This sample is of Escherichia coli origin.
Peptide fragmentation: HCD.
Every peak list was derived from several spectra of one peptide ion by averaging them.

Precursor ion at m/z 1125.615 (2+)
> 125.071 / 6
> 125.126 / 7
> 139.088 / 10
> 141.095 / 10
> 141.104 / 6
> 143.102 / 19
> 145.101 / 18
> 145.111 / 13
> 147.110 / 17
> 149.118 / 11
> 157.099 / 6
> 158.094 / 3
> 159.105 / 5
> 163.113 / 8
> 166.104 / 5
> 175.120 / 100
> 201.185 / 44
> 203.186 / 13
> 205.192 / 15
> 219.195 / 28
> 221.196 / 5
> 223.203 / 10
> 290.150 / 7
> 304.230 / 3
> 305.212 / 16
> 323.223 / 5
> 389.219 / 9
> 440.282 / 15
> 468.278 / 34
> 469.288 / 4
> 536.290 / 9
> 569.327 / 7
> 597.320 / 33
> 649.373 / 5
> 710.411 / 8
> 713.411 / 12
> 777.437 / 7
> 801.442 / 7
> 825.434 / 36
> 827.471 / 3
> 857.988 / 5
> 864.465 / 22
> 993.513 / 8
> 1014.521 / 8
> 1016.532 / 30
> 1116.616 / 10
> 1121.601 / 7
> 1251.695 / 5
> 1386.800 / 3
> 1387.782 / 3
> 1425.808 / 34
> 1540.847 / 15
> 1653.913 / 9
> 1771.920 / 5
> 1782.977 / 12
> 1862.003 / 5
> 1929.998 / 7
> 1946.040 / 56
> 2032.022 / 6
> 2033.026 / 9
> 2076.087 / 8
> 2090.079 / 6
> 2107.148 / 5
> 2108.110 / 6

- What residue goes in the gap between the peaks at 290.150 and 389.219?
  It works out to 99.069, which fits valine (V) (residue mass 99.068).

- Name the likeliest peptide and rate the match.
  * (+304.21)-YEIDK(+304.21)ESGALFVDR	confident

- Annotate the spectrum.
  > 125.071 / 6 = ?
> 125.126 / 7 = ?
> 139.088 / 10 = ?
> 141.095 / 10 = ?
> 141.104 / 6 = ?
> 143.102 / 19 = ?
> 145.101 / 18 = ?
> 145.111 / 13 = ?
> 147.110 / 17 = ?
> 149.118 / 11 = ?
> 157.099 / 6 = ?
> 158.094 / 3 = y1-17
> 159.105 / 5 = ?
> 163.113 / 8 = ?
> 166.104 / 5 = ?
> 175.120 / 100 = y1
> 201.185 / 44 = ?
> 203.186 / 13 = ?
> 205.192 / 15 = ?
> 219.195 / 28 = ?
> 221.196 / 5 = ?
> 223.203 / 10 = ?
> 290.150 / 7 = y2
> 304.230 / 3 = ?
> 305.212 / 16 = cleaved tag
> 323.223 / 5 = ?
> 389.219 / 9 = y3
> 440.282 / 15 = a1
> 468.278 / 34 = b1
> 469.288 / 4 = b1 isotope
> 536.290 / 9 = y4
> 569.327 / 7 = a2
> 597.320 / 33 = b2
> 649.373 / 5 = y5
> 710.411 / 8 = b3
> 713.411 / 12 = y10^2+
> 777.437 / 7 = y7
> 801.442 / 7 = b9^2+
> 825.434 / 36 = b4
> 827.471 / 3 = y12^2+
> 857.988 / 5 = b10^2+
> 864.465 / 22 = y8
> 993.513 / 8 = y9
> 1014.521 / 8 = ?
> 1016.532 / 30 = ?
> 1116.616 / 10 = precursor-18^2+
> 1121.601 / 7 = ?
> 1251.695 / 5 = ?
> 1386.800 / 3 = b6
> 1387.782 / 3 = b6 isotope
> 1425.808 / 34 = y10
> 1540.847 / 15 = y11
> 1653.913 / 9 = y12
> 1771.920 / 5 = ?
> 1782.977 / 12 = y13
> 1862.003 / 5 = b11
> 1929.998 / 7 = ?
> 1946.040 / 56 = ?
> 2032.022 / 6 = ?
> 2033.026 / 9 = ?
> 2076.087 / 8 = ?
> 2090.079 / 6 = ?
> 2107.148 / 5 = ?
> 2108.110 / 6 = ?

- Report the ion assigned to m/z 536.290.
  That peak, m/z 536.290, is y4: the last 4 residues (FVDR), charge 1+.

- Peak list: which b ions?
  b1, b2, b3, b4, b6, b9, b10 and b11.